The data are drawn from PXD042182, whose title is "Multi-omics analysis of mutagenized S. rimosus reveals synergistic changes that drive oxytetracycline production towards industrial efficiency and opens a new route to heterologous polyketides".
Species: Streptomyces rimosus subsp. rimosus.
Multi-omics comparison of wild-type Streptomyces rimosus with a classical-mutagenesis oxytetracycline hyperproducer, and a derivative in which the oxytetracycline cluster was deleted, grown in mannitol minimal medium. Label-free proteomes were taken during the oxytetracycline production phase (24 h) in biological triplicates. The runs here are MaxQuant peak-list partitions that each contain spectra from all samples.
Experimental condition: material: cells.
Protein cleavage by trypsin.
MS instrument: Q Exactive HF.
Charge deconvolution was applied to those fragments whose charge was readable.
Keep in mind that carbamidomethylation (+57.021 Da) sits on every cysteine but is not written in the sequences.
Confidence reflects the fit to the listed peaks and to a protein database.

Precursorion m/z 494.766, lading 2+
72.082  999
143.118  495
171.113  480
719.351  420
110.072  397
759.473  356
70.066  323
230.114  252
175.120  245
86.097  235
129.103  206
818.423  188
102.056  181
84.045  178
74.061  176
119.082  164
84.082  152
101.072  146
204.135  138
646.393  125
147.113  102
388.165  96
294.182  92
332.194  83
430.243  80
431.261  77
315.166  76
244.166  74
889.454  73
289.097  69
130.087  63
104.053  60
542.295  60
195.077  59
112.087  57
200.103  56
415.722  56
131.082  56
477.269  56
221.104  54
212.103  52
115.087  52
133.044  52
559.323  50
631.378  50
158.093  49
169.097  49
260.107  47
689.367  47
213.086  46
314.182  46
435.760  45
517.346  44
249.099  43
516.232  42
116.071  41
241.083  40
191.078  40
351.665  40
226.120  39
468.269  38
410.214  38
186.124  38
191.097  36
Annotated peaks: y1 (147.113), y2 (204.135), y3 (332.194), y4 (431.261), y5 (559.323), y6 (719.351), y7 (818.423), y8 (889.454), b2 (171.113), y1-18 (129.103), y1-17 (130.087), y2-18 (186.124), y3-18 (314.182), y3-17 (315.166), y5-17 (542.295), y6-17^2 (351.665), a2 (143.118), VC internal (260.107), CQ internal (289.097), VCQ internal (388.165), immonium V (72.082), immonium Q-17 (84.045), immonium K-17 (84.082), immonium Q (101.072), immonium C(cam) (133.044)
Possible sequences:
* VAVCQVQGK (99%)
Calculated mass: 987.5172 Da | Explained intensity: 53% | Bonds covered: 8 of 8 | Measured neutral mass: 987.517 Da